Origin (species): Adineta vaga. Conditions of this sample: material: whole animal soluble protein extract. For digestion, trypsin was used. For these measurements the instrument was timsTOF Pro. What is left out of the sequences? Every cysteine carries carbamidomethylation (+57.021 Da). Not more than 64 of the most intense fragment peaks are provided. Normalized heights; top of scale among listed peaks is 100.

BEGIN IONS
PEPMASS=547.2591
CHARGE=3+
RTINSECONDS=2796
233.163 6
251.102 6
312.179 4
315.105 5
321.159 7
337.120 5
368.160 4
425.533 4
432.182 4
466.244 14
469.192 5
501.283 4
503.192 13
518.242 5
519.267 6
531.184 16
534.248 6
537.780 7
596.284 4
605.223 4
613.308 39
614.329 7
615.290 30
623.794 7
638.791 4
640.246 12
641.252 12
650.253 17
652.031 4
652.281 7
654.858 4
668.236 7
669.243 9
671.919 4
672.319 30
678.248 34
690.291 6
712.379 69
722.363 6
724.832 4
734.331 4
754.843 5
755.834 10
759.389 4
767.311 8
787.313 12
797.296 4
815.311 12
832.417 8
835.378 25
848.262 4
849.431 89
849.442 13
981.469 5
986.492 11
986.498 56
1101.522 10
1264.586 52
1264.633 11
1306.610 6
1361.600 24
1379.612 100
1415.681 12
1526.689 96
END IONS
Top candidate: LFDYDHHVFQYR 0.99
Modifications: none
Chemical formula: C78H102N20O20
Precursor error: -1.5 ppm
Share of listed intensity explained: 59%
Bond coverage: 9 of 11
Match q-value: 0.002
Observed mass: 1638.755 Da
Fragment matches: 466.24 (y3); 613.31 (y4); 712.38 (y5); 849.43 (y6); 986.50 (y7); 1101.52 (y8); 1264.59 (y9); 1379.61 (y10); 1526.69 (y11); 321.16 (y2-NH3); 596.28 (y4-NH3); 832.42 (y6-NH3); 623.79 (y9-H2O++); 1361.60 (y10-H2O); 754.84 (y11-H2O++); 233.16 (a2); 531.18 (int. DYDH)